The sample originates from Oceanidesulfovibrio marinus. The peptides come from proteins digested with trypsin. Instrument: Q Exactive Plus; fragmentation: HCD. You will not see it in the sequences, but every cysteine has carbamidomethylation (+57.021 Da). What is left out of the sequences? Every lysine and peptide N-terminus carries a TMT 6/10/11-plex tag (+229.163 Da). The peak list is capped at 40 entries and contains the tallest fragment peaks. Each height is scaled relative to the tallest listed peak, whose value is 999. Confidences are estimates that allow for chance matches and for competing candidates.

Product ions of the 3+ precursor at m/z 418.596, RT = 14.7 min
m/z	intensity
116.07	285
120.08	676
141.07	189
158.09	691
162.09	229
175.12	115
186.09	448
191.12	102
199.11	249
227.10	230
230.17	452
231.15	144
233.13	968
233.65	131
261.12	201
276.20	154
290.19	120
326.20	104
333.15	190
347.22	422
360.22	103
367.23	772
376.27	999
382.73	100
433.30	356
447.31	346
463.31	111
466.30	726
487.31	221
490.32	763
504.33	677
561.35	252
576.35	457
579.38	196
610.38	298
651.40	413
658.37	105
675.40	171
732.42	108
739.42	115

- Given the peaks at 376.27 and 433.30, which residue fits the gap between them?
  Gap: 57.03 | Match: glycine (G) | Residue mass: 57.02

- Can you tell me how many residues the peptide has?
  Peptide length = 8 residues.

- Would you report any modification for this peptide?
  Nope.

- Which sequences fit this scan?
  HVLNAGGK
Confidence in the match: very strong

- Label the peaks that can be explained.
  186.09 [int AGG], 230.17 [tag ion], 233.65 [b2²⁺], 290.19 [b3²⁺], 347.22 [b4²⁺], 367.23 [b1], 376.27 [y1], 382.73 [b5²⁺], 433.30 [y2], 466.30 [b2], 490.32 [y3], 561.35 [y4], 579.38 [b3], 658.37 [y5-NH3], 675.40 [y5]

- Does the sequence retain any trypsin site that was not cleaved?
  No.

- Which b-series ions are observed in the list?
  b1, b2, b3, b4 and b5.

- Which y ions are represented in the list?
  y1, y2, y3, y4 and y5.

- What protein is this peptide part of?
  Polyprenyl synthetase family protein (DQK91_13885, A0A6P1ZGX3), residues 36 to 43; number of other genes with the same peptide: 1.